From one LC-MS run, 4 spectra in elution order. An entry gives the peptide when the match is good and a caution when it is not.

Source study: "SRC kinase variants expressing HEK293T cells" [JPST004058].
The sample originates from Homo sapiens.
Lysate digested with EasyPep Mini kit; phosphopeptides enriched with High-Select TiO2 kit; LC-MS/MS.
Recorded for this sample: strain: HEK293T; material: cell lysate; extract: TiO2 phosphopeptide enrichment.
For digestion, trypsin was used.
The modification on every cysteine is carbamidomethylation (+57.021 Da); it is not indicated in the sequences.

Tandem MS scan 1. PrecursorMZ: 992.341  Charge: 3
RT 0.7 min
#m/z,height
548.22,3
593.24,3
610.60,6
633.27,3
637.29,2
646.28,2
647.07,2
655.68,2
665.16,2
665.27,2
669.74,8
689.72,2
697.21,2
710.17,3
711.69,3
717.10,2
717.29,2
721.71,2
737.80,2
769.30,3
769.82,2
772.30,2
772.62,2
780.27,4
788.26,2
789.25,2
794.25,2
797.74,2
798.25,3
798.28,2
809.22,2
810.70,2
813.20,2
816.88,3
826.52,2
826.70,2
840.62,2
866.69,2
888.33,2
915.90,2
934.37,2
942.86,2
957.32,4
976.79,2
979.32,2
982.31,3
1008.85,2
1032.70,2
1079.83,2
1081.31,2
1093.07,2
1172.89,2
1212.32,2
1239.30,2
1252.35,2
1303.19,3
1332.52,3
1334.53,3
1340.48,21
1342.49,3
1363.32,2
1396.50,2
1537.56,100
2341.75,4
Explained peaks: -
Proposed sequence: no confident match

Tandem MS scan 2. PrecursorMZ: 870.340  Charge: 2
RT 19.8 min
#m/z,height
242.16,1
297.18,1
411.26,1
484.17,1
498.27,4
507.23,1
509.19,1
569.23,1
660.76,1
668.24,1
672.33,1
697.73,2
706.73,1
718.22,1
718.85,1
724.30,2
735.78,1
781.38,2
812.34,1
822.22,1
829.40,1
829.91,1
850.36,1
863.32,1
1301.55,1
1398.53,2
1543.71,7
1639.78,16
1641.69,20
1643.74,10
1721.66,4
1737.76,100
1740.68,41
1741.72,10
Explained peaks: -
Proposed sequence: unassigned

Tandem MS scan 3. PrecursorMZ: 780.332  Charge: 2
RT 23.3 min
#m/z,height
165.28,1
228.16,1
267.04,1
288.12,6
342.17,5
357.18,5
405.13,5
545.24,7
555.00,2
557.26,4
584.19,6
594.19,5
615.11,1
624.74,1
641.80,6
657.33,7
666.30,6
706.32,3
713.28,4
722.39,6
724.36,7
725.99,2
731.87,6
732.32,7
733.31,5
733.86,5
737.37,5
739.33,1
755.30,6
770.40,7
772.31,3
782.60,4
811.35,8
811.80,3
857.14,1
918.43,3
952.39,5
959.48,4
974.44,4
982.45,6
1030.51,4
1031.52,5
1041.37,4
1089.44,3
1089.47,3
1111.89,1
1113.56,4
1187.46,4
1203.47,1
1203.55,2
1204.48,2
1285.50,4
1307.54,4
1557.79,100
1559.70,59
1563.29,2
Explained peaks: -
Proposed sequence: unidentified

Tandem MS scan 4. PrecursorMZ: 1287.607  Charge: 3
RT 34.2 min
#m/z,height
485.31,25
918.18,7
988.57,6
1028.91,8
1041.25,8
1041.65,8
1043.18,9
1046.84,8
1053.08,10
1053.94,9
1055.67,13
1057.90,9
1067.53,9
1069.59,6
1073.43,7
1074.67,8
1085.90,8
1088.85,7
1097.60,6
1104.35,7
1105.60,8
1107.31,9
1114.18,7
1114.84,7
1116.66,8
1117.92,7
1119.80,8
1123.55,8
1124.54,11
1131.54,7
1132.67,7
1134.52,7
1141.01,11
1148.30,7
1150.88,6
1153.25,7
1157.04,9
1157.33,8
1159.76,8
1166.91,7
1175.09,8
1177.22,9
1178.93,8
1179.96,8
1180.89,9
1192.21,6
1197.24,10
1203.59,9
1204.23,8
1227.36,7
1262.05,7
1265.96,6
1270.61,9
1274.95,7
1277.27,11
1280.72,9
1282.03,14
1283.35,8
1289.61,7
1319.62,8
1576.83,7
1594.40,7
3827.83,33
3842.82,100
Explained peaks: -
Proposed sequence: not identified